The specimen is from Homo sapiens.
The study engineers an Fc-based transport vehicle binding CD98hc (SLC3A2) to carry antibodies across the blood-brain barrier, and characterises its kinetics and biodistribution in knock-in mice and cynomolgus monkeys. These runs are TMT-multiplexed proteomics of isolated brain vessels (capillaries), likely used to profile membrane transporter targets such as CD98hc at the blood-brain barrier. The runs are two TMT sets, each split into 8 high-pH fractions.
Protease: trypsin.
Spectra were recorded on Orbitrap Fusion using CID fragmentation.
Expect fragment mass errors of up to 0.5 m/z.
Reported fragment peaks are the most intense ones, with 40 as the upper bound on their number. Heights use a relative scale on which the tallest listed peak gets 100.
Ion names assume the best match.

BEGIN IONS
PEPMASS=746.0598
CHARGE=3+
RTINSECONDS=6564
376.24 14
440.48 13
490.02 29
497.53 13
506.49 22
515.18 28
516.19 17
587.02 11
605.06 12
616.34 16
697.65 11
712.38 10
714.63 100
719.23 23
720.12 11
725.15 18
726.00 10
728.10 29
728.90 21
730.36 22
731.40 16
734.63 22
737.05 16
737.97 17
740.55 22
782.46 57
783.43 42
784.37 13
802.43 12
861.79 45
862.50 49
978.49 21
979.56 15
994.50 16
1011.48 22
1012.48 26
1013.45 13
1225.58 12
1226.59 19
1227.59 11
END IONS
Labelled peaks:
y5	515.18
y6 +T	616.34
y7 +N	730.36
y10 +PAL	1011.48
y10++	506.49
y14++	728.10
b6	782.46
b8 +PV	978.49
b10 +SC[Carbamidomethyl]	1225.58
b12++ +PA	697.65
b15++ +LNT	861.79
y7-H2O	712.38
b8 13C	979.56
Proposed peptide: [TMT6plex]-VGPDALPVSC[Carbamidomethyl]PALNTPADGR (confidence 90%)
PTMs: a TMT 6/10/11-plex tag on the N-terminus and carbamidomethylation on C10; Formula: C93[13C]4H159N26[15N]O31S; Calculated monoisotopic mass: 2235.1521 Da; Error: +2.5 ppm; Matched intensity: 35%; Protein match: Fibulin-7 (FBLN7, Q53RD9); Residues the ladder does not order: V1-L6, P7-V8, S9-C10, P11-A12, P16-R20